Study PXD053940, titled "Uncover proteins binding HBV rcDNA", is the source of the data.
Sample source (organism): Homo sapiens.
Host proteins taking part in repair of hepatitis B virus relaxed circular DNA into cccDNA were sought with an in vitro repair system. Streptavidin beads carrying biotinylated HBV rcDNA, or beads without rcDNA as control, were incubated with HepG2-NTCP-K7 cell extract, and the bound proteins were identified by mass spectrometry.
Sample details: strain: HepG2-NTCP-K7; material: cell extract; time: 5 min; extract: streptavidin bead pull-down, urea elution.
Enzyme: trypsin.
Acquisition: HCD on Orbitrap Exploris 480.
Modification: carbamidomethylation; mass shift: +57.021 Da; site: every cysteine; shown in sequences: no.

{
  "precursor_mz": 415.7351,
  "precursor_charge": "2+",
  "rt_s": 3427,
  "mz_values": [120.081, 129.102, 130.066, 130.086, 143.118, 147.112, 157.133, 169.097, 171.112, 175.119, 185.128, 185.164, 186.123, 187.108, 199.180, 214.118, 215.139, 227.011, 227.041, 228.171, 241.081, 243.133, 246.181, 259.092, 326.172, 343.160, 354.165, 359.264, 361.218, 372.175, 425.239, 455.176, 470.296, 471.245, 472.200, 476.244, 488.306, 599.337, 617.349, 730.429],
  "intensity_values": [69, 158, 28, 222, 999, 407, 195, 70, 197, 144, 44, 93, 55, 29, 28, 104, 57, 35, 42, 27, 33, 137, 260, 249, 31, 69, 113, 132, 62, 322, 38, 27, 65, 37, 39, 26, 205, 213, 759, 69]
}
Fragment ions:
147.112: y1
246.181: y2
359.264: y3
488.306: y4
617.349: y5
730.429: y6
214.118: b2
343.160: b3
472.200: b4
129.102: y1-H2O
130.086: y1-NH3
228.171: y2-H2O
470.296: y4-H2O
599.337: y5-H2O
186.123: a2
215.139: int(LE-CO)
241.081: int(EE-H2O)
243.133: int(LE)
259.092: int(EE)
354.165: int(LEE-H2O)
372.175: int(LEE)
471.245: int(EELV)
Peptide: [Carbamyl]-GLEELVK - strong
Modifications: carbamylation on the N-terminus
Molecular formula: C36H63N9O13
Precursor mass error: +1.3 ppm
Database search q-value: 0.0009
Organism: Homo sapiens
Neutral mass: 829.456 Da
Residues whose order the peaks leave open: none